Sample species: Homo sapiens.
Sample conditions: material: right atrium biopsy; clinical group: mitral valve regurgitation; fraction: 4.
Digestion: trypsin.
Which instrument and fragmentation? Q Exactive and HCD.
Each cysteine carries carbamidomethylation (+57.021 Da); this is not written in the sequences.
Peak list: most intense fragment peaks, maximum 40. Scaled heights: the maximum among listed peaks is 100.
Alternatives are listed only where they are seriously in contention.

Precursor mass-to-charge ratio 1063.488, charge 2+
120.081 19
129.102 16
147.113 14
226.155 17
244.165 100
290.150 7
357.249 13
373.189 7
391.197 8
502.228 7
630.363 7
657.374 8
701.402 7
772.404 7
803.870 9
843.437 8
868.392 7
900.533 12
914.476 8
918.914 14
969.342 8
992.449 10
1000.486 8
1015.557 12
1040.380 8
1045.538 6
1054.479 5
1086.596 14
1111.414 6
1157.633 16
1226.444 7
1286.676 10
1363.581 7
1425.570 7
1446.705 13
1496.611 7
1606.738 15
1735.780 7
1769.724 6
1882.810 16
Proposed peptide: AAFTECCQ(+0.98)AADKAACLLPK
P(correct): 99%
Chemical formula: C89H144N24O30S3 | Monoisotopic mass: 2124.9642 Da | Bond coverage: 15 of 18 | Taxon: Homo sapiens | Measured neutral mass: 2124.961 Da | Residues whose order the peaks leave open: K12-A13, C15-L16
Assigned peaks: 244.17: y2 | 120.08: immonium F | 226.16: y2-H2O | 1157.63: y11 | 129.10: y1-H2O | 1882.81: b17 | 1606.74: y14 | 918.91: y16^2+ | 1086.60: y10 | 147.11: y1 | 1446.71: y13 | 357.25: y3 | 900.53: y8 | 1015.56: y9 | 1286.68: y12 | 992.45: y17^2+ | 803.87: y14^2+ | 391.20: b4 | 969.34: b8 | 1040.38: b9 | 290.15: b3 | 701.40: y6 | 1735.78: y15 | 1496.61: b14 | 1425.57: b13 | 1226.44: b11 | 502.23: b5-H2O | 868.39: y15^2+ | 373.19: b4-H2O | 630.36: y5 | 1769.72: b16 | 1111.41: b10 | 1054.48: precursor-H2O^2+